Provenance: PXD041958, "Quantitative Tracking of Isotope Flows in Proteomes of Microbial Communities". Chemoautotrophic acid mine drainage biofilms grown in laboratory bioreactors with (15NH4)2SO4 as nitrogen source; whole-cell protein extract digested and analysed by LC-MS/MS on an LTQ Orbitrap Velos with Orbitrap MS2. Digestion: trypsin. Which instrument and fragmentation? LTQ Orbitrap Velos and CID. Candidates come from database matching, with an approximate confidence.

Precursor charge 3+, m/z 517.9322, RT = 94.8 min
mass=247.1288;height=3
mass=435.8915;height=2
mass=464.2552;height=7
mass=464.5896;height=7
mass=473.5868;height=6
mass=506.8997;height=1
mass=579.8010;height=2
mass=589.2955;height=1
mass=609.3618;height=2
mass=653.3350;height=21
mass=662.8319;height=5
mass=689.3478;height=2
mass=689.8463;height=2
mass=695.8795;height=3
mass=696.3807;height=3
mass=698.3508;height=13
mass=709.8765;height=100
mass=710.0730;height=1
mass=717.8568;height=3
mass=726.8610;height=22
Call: VGAFEKEFHLFLD - near certain
Elemental formula: C75H106N16O20; Share of listed intensity explained: 85%; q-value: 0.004; Termini: one end was not made by the enzyme
Ion assignments:
y2: 247.1288
y9^2: 589.2955
y10^2: 662.8319
y11^2: 698.3508
y12^2: 726.8610
b10^2: 579.8010
b11^2: 653.3350
b12^2: 709.8765
y11-H2O^2: 689.3478
y12-H2O^2: 717.8568
y11-H2O^2 M+1: 689.8463